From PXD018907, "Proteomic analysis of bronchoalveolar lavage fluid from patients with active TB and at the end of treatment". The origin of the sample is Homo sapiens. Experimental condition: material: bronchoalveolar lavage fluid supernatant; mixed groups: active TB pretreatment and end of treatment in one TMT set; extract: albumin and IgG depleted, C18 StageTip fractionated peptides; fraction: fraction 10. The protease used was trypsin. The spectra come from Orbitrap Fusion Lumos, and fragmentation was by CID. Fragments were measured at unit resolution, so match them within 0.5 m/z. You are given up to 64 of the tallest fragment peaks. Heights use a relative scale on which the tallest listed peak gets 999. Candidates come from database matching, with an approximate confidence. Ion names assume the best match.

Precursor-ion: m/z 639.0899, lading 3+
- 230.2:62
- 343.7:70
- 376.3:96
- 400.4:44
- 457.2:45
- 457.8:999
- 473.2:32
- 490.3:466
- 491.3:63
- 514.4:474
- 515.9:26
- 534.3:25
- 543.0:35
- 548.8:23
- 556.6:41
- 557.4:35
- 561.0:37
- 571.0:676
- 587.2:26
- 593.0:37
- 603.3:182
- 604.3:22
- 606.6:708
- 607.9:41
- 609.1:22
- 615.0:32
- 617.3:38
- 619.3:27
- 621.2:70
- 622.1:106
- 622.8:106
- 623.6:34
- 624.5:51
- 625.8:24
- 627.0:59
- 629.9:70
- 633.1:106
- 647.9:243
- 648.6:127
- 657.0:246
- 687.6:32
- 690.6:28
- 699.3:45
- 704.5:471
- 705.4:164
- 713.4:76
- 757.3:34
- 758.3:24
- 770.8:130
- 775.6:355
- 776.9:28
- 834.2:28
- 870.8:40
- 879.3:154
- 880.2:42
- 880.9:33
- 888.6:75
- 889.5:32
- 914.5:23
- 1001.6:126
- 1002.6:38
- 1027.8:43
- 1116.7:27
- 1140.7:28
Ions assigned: 376.3 y1 +K(tmt), 490.3 y2 +N, 603.3 y3 +I, 704.5 y4 +T, 775.6 y5 +A, 888.6 y6 +I, 1001.6 y7 +I, 1116.7 y8 +D, 400.4 b3 2+ +(tmt)-K(tmt)VL, 914.5 b4 +D, 457.8 b4 2+, 1027.8 b5 +I, 514.4 b5 2+, 1140.7 b6 +I, 571.0 b6 2+, 606.6 b7 2+ +A, 657.0 b8 2+ +T, 770.8 b10 2+ +IN, 647.9 b8-H2O 2+, 633.1 precursor-H2O 3+, 491.3 y2 M+1, 604.3 y3 M+1, 705.4 y4 M+1, 889.5 y6 M+1, 1002.6 y7 M+1
Call: (tmt)-K(tmt)VLDIIATINK(tmt)
Match probability: 0.99
Mods: a TMT 6/10/11-plex tag on the N-terminus, a TMT 6/10/11-plex tag on K1 and a TMT 6/10/11-plex tag on K11 | Calculated mass: 1914.2486 Da | Explained intensity: 76% | Cleavages seen: 8 of 10 | Source protein: Beta-hexosaminidase subunit beta (HEXB, P07686) | Protein positions: 390-400 | Precursor neutral mass: 1914.248 Da | Termini: one end was not made by the enzyme